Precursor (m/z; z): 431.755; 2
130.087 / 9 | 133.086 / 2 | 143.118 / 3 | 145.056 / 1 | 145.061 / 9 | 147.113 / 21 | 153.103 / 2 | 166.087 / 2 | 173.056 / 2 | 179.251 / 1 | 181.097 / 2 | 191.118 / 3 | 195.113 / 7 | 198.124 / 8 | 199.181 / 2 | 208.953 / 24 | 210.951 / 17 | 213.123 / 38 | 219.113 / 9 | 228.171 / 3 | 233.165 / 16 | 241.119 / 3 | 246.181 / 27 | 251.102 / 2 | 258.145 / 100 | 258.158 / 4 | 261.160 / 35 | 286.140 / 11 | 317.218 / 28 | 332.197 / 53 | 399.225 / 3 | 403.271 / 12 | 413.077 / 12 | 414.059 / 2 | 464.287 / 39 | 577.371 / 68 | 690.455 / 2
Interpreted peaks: {"y1": 147.113, "y2": 246.181, "y3": 317.218, "y4": 464.287, "y5": 577.371, "y6": 690.455, "b1": 173.056, "b2": 286.140, "b3": 399.225, "y1-NH3": 130.087, "y2-H2O": 228.171, "a1": 145.061, "a2": 258.145, "int FA-CO": 191.118, "int FA": 219.113, "int IF-CO": 233.165, "int IF": 261.160, "int IFA": 332.197}
Shortlist:
* (+57.02)-DIIFAVK - 85%
PTMs: carbamidomethylation on the N-terminus
Chemical formula: C41H67N9O11
Calculated monoisotopic mass: 861.4960 Da
Intensity explained: 75%
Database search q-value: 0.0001
Source protein: Pyruvate dehydrogenase E1 component subunit beta, mitochondrial (Pdhb, Q9D051)
Protein positions: 348-354
Species: Mus musculus
Residues the ladder does not order: none

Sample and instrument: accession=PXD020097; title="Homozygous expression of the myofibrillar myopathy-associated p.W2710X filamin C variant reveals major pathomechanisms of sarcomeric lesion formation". Sampled organism(s): Mus musculus. The study examines homozygous knock-in mice carrying the myofibrillar myopathy-associated filamin C p.W2711X truncation to uncover mechanisms of sarcomeric lesion formation. Type I and type II fibers were laser-microdissected from soleus muscle of homozygous and wild-type mice and compared by label-free spectral-counting proteomics. Recorded for this sample: material: soleus muscle fiber sarcoplasm, laser-microdissected; extract: tryptic digest. Digested with trypsin. Mass spectrometer: Q Exactive.